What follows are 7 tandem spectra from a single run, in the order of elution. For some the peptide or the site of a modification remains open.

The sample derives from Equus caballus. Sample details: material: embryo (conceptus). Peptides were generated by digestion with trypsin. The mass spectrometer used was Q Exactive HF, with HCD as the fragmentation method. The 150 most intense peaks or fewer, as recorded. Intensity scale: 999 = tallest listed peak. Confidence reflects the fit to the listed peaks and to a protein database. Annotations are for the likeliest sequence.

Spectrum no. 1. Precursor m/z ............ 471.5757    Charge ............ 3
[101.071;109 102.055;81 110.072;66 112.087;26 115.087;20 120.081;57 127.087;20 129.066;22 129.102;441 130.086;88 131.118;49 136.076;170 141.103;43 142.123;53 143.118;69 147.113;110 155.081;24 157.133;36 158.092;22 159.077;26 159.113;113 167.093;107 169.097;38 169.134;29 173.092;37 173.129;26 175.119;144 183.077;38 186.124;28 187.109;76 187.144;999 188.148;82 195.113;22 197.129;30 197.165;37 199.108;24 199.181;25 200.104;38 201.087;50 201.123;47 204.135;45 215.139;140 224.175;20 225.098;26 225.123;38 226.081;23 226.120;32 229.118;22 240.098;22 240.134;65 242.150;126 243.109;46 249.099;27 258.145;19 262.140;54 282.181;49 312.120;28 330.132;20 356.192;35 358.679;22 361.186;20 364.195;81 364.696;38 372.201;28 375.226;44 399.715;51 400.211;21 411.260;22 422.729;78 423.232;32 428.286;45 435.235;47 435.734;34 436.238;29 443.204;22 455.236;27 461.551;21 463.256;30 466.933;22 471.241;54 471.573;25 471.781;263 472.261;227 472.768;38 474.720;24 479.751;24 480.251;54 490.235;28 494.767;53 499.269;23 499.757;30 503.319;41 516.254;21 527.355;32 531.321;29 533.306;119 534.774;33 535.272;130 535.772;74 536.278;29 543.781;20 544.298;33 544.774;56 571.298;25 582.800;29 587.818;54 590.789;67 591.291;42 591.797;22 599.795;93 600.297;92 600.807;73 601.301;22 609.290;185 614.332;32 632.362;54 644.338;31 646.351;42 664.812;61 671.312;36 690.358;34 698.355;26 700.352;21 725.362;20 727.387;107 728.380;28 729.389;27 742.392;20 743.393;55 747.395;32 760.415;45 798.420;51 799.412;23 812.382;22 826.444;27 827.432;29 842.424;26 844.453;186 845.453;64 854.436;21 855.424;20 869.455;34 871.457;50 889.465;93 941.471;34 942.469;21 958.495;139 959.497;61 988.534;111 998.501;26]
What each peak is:
E immonium: 102.055
H immonium: 110.072
R-17 immonium: 112.087
y1-17: 158.092
y1: 175.119
a2: 187.144
a2+i: 188.148
b2-18: 197.129
b2: 215.139
internal GTV-18: 240.134
internal GTV: 258.145
internal EAE-18: 312.120
internal EAE: 330.132
y6(2+): 364.195
y6(2+)+i: 364.696
y7(2+): 399.715
y8(2+): 435.235
y8(2+)+i: 435.734
y8(2+)+2i: 436.238
y9(2+): 499.757
y5: 533.306
y10(2+): 535.272
y10(2+)+i: 535.772
y10(2+)+2i: 536.278
y11-18(2+): 590.789
y11-18(2+)+i: 591.291
y11-18(2+)+2i: 591.797
y11(2+): 599.795
y11(2+)+i: 600.297
y6: 727.387
y7: 798.420
y8: 869.455
y9: 998.501
Leading candidate: TIEAEAAH(cam)GTVTR
Confidence in the match: likely, 75%
Alternatives: anything else [unlikely, 25%]

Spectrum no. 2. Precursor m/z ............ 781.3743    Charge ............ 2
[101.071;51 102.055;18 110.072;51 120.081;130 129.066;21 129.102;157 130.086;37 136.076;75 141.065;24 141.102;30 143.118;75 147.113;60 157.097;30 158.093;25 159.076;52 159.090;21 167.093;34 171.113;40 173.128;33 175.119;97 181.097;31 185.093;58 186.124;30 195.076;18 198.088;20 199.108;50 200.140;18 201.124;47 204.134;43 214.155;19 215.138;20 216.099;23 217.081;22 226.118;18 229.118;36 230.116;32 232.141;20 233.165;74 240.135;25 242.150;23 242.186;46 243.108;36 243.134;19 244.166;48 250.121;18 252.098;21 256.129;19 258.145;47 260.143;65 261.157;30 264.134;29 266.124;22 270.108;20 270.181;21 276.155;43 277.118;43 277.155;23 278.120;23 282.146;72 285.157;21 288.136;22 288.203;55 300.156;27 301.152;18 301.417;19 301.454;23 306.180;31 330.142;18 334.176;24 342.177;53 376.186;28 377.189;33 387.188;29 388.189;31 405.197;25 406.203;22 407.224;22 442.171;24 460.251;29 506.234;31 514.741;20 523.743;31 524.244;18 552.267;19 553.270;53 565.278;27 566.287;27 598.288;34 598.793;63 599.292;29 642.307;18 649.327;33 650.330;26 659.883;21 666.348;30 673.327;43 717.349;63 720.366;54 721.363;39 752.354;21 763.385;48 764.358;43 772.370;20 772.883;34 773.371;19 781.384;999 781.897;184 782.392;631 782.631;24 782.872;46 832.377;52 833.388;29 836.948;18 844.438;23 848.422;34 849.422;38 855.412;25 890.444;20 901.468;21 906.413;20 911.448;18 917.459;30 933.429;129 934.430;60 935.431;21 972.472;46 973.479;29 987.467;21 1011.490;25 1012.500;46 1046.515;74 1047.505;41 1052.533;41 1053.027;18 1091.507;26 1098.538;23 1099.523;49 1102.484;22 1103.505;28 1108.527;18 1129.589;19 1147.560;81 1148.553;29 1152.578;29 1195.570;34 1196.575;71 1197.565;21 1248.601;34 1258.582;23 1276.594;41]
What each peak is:
E immonium: 102.055
y1-17: 158.093
y1: 175.119
b2: 217.081
y9-18(2+): 565.278
y11(2+): 673.327
y5: 717.349
parent-18(2+): 772.370
y6: 832.377
y7: 933.429
y7+i: 934.430
y7+2i: 935.431
y8: 1046.515
y9: 1147.560
y10: 1248.601
Leading candidate: TDPTTLTDE(cam)EINR
Confidence in the match: unlikely, 35%
Alternatives: TDPTTLTDEE(cam)INR [unlikely, 35%]; anything else [unlikely, 30%]
Same sequence; the site is what is uncertain.

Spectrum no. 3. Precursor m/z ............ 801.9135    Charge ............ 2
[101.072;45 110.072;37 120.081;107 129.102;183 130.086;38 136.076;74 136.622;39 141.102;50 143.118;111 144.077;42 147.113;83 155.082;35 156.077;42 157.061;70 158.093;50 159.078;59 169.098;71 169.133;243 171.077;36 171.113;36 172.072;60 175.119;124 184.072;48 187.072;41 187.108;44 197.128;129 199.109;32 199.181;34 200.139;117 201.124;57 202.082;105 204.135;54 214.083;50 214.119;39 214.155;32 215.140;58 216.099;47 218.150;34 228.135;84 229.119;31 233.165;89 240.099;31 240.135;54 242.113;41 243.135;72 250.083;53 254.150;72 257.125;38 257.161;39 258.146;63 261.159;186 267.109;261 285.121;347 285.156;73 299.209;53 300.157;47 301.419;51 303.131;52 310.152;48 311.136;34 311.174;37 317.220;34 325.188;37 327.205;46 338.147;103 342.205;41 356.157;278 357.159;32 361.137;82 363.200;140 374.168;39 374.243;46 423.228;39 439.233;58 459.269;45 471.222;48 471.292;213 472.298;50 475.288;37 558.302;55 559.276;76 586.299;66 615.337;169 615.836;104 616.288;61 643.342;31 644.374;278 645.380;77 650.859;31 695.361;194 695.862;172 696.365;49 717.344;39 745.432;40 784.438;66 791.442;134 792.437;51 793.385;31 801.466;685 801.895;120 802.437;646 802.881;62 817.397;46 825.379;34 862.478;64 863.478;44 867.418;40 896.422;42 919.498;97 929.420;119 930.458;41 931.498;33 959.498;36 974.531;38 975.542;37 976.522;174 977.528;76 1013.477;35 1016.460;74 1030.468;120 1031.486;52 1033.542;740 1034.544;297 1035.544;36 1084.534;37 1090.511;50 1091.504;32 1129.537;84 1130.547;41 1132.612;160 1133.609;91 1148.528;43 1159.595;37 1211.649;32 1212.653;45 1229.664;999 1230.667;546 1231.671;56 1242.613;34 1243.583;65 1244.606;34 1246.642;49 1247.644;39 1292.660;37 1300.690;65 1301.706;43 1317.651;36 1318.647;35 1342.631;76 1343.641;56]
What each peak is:
F immonium: 120.081
internal AP-28: 141.102
y1-17: 158.093
internal AP: 169.098
internal PV-28: 169.133
internal GGG: 172.072
y1: 175.119
b2-18: 184.072
internal PV: 197.128
internal IS: 201.124
b2: 202.082
internal VGG: 214.119
internal PVG: 254.150
b3-18: 285.121
b3: 303.131
internal PVGG: 311.174
internal APVG: 325.188
b4-18: 356.157
b4-18+i: 357.159
y3: 363.200
b4: 374.168
y8-17(2+): 423.228
internal PVGGGA: 439.233
b5: 471.222
y12-17(2+): 558.302
y13(2+): 615.337
y13(2+)+i: 615.836
y6: 644.374
y6+i: 645.380
y14(2+): 650.859
y7: 791.442
y8: 862.478
y8+i: 863.478
y9: 919.498
y10-17: 959.498
y10: 976.522
y10+i: 977.528
y11: 1033.542
y11+i: 1034.544
y11+2i: 1035.544
y12: 1132.612
y12+i: 1133.609
y13-18: 1211.649
y13-18+i: 1212.653
y13: 1229.664
y13+i: 1230.667
y13+2i: 1231.671
Leading candidate: (cam)-GSTAPVGGGAFPAISTR
Confidence in the match: likely, 70%
Alternatives: anything else [unlikely, 30%]

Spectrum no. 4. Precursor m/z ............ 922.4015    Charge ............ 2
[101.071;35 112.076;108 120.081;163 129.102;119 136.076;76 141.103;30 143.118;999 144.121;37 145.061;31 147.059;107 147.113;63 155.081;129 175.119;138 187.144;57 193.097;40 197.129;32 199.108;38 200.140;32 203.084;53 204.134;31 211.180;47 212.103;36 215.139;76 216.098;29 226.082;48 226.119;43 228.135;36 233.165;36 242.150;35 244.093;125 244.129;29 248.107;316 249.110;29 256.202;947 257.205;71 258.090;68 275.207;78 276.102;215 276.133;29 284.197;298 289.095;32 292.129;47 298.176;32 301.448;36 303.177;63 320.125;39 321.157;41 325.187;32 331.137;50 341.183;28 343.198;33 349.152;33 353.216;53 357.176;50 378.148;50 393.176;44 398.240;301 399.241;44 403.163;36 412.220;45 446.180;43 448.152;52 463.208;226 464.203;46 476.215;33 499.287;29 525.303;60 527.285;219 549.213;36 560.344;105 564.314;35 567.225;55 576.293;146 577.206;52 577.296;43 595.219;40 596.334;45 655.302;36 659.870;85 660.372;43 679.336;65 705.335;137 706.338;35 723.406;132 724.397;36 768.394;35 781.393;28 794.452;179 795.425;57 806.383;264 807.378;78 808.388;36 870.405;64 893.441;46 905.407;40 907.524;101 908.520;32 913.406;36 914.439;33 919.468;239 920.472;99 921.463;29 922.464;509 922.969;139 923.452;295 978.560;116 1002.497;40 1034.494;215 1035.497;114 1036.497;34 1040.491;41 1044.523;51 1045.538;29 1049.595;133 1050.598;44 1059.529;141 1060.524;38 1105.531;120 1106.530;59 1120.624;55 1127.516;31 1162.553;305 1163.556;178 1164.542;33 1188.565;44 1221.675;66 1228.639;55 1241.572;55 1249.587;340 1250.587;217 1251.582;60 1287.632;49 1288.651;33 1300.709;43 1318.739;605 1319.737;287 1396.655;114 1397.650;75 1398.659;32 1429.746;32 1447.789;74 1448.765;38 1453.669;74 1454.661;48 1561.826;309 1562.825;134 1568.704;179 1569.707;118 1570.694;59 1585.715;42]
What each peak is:
Q immonium: 101.071
F immonium: 120.081
y1: 175.119
internal SGA: 216.098
internal GAD: 244.093
internal GFS: 292.129
y2: 303.177
internal GFSG: 349.152
internal GADL: 357.176
internal EIC(cam): 403.163
y3-17: 446.180
b4: 448.152
y3: 463.208
a5: 567.225
y4: 576.293
b5-18: 577.206
y4+i: 577.296
b5: 595.219
y5: 705.335
y5+i: 706.338
y6: 806.383
y7: 919.468
y7+i: 920.472
y8: 1034.494
y8+i: 1035.497
y8+2i: 1036.497
y9: 1105.531
y9+i: 1106.530
y10: 1162.553
y10+i: 1163.556
y11: 1249.587
y11+i: 1250.587
y11+2i: 1251.582
y12: 1396.655
y12+i: 1397.650
y12+2i: 1398.659
y13: 1453.669
y13+i: 1454.661
Leading candidate: M(ox)T(fo)NGFSGADLTEIC(cam)QR
Confidence in the match: likely, 65%
Alternatives: (fo)-M(ox)TNGFSGADLTEIC(cam)QR [unlikely, 20%]
Same sequence; the site is what is uncertain.

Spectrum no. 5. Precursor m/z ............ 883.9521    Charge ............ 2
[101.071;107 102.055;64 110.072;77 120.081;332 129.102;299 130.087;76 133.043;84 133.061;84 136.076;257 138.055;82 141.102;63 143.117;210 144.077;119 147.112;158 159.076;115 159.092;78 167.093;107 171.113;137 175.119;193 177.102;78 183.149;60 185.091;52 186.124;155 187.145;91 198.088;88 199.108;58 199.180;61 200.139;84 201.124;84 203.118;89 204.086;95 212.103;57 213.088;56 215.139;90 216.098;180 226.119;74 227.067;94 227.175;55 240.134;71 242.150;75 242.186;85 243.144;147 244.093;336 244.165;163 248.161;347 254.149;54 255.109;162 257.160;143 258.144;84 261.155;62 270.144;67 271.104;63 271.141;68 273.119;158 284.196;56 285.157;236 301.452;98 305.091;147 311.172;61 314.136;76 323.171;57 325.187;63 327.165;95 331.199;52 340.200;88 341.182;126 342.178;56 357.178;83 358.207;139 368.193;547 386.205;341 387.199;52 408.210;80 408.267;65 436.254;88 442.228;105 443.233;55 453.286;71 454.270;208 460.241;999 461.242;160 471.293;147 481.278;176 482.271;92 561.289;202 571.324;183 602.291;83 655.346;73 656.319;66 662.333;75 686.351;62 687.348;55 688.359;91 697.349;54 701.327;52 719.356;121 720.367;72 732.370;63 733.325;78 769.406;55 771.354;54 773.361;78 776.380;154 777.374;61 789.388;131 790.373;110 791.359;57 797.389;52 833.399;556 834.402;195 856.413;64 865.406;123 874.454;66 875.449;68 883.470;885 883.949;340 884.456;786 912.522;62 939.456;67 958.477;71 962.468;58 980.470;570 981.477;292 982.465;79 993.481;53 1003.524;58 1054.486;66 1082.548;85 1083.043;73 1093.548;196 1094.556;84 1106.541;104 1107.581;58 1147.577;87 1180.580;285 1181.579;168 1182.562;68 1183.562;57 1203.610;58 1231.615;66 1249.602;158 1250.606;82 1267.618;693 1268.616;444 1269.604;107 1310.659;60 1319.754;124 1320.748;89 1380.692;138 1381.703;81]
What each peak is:
F immonium: 120.081
y1-18: 129.102
y1-17: 130.087
a2: 143.117
y1: 147.112
internal GT: 159.076
b2: 171.113
internal PD-28: 185.091
internal TI-28: 187.145
internal NT-18: 198.088
internal TP: 199.108
internal IS: 201.124
internal PD: 213.088
internal TI: 215.139
internal NT: 216.098
y2: 248.161
internal GNT-18: 255.109
a3: 257.160
internal GNT: 273.119
b3: 285.157
internal TPD: 314.136
internal GTTP: 357.178
a4: 358.207
b4-18: 368.193
b4: 386.205
y4-18: 442.228
y4-18+i: 443.233
y4: 460.241
y4+i: 461.242
b5-18: 481.278
y5: 561.289
b7-18: 655.346
b7-17: 656.319
y6: 662.333
y7: 719.356
y15-18(2+): 732.370
b8-17: 769.406
y8: 776.380
y16-18(2+): 789.388
y9: 833.399
y9+i: 834.402
parent-18(2+): 874.454
y10-18: 962.468
y10: 980.470
y10+i: 981.477
y11: 1093.548
y11+i: 1094.556
y12: 1180.580
y12+i: 1181.579
y13-18: 1249.602
y13-18+i: 1250.606
y13: 1267.618
y13+i: 1268.616
y14: 1380.692
y14+i: 1381.703
Leading candidate: LGNTISSLFGGGTTPDTK via the M+1 peak
Confidence in the match: confident, 99%

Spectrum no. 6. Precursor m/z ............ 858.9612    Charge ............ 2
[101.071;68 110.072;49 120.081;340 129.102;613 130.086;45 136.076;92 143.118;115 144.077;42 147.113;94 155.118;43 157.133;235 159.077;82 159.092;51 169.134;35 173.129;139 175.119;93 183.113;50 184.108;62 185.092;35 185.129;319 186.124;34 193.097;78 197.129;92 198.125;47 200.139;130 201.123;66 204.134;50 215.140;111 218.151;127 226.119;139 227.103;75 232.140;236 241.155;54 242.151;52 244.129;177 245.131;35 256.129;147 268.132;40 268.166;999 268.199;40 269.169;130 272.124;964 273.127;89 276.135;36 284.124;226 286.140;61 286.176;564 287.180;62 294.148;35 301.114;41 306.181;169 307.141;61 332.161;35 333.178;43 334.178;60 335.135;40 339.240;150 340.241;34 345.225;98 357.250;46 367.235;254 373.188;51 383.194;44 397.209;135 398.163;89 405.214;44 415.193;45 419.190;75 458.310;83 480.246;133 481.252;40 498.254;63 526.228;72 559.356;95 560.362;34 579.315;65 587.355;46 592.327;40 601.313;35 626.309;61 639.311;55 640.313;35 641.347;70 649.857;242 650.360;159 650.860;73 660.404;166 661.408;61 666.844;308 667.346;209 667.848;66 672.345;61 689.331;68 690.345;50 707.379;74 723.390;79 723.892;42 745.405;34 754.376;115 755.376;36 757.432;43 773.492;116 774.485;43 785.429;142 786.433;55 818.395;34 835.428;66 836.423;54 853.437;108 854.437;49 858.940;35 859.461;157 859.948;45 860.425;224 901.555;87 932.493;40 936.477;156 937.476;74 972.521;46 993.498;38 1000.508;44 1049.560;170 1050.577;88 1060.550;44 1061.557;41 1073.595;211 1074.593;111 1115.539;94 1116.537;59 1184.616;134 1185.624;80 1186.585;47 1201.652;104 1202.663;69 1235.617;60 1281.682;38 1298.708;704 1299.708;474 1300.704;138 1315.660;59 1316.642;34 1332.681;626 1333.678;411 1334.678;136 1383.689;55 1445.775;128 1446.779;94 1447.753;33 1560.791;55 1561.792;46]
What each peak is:
Q immonium: 101.071
F immonium: 120.081
y1-18: 129.102
y1-17: 130.086
y1: 147.113
a2: 157.133
b2: 185.129
y2-18: 200.139
y2-17: 201.123
y2: 218.151
b3-18: 268.166
b3-18+i: 269.169
b3: 286.176
b3+i: 287.180
y3: 333.178
b4-18: 367.235
internal VPE(cam): 383.194
internal PE(cam)L: 397.209
y4: 480.246
y4+i: 481.252
internal PE(cam)LT: 498.254
y5: 579.315
y11(2+): 666.844
y11(2+)+i: 667.346
y11(2+)+2i: 667.848
y6-17: 690.345
y6: 707.379
internal PE(cam)LTQQ: 754.376
internal PE(cam)LTQQ+i: 755.376
y7-17: 818.395
y7: 835.428
y8: 936.477
y8+i: 937.476
y9: 1049.560
y10: 1235.617
y11-17: 1315.660
y11: 1332.681
y11+i: 1333.678
y11+2i: 1334.678
Leading candidate: ALTVPE(cam)LTQQVFDAK
Confidence in the match: probable, 90%

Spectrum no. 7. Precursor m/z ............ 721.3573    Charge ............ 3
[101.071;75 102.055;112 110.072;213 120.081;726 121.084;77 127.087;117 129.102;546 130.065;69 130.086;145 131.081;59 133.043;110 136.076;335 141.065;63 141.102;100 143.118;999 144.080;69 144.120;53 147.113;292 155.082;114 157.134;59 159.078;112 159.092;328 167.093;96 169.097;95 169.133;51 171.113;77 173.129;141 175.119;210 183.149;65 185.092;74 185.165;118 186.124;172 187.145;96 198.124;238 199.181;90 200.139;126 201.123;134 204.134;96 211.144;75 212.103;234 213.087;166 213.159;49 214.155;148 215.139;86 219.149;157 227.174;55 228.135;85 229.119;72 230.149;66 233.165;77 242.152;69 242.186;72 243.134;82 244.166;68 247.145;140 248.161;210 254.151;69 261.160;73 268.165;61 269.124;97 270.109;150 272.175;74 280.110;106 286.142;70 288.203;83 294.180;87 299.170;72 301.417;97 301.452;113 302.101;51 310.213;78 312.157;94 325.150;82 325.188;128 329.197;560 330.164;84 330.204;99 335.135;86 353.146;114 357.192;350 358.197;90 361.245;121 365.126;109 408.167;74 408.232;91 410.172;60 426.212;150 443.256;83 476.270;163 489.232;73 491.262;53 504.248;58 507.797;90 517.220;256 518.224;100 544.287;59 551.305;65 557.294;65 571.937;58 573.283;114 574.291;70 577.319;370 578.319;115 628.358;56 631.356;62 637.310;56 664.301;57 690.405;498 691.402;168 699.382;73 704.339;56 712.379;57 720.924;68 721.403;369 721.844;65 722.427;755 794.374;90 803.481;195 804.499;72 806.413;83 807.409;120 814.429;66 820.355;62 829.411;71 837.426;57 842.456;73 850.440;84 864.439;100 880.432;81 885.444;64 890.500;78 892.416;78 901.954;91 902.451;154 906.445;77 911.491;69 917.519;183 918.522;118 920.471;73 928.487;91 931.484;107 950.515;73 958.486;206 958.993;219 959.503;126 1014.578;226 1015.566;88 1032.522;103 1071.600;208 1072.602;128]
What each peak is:
F immonium: 120.081
F immonium+i: 121.084
y1-18: 129.102
y1-17: 130.086
C(cam) immonium: 133.043
a1: 143.118
a1+i: 144.120
y1: 147.113
W immonium: 159.092
b1: 171.113
y2-18: 230.149
y2: 248.161
internal GPN: 269.124
internal GPD: 270.109
internal LTD-18: 312.157
internal PNI: 325.188
a2: 329.197
internal LTD: 330.164
a2+i: 330.204
b2: 357.192
b2+i: 358.197
y3: 361.245
internal C(cam)FG: 365.126
y4: 476.270
a3: 489.232
y9(2+): 507.797
b3: 517.220
b3+i: 518.224
y5: 577.319
y5+i: 578.319
b4: 664.301
y6: 690.405
y6+i: 691.402
y14-18(2+): 712.379
y7: 803.481
y16-18(2+): 814.429
y8: 917.519
y8+i: 918.522
y9: 1014.578
y10: 1071.600
y10+i: 1072.602
Leading candidate: (cam)-IWC(cam)FGPDGTGPNILTDITK
Confidence in the match: probable, 90%